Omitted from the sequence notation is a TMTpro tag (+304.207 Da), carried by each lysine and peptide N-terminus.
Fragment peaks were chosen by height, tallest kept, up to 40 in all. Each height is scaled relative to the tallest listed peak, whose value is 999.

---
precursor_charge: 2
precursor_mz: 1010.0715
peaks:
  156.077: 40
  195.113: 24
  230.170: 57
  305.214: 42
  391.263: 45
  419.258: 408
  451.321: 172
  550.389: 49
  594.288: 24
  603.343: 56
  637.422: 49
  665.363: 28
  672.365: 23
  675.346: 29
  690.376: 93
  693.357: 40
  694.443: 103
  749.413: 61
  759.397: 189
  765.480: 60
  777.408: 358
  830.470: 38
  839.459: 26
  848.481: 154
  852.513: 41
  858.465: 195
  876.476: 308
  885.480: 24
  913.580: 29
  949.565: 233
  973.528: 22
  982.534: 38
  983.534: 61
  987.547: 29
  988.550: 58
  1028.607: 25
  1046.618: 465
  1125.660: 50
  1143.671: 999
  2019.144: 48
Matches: {"NPSSSVPPPSAGSVK": "99%"}
PTMs: only the fixed ones
Molecular formula: C76[13C]14H149N19[15N]4O28
Precursor error: -0.4 ppm
Matched intensity: 89%
Backbone bonds with an ion: 13 of 14
Labelled peaks: 451.32 = y1, 550.39 = y2, 637.42 = y3, 694.44 = y4, 765.48 = y5, 852.51 = y6, 949.57 = y7, 1046.62 = y8, 1143.67 = y9, 419.26 = b1, 603.34 = b3, 690.38 = b4, 777.41 = b5, 876.48 = b6, 973.53 = b7, 1028.61 = y8-H2O, 1125.66 = y9-H2O, 672.37 = b4-H2O, 759.40 = b5-H2O, 858.47 = b6-H2O, 391.26 = a1, 749.41 = a5, 848.48 = a6, 2019.14 = prec, 195.11 = PP internal, 305.21 = tag ion

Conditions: Sample organism: Homo sapiens. Proteins were proteolysed with trypsin. Spectra were acquired on Q Exactive HF-X. The peak lists were processed by MaxQuant, which moves fragments of known charge to their 1+ m/z.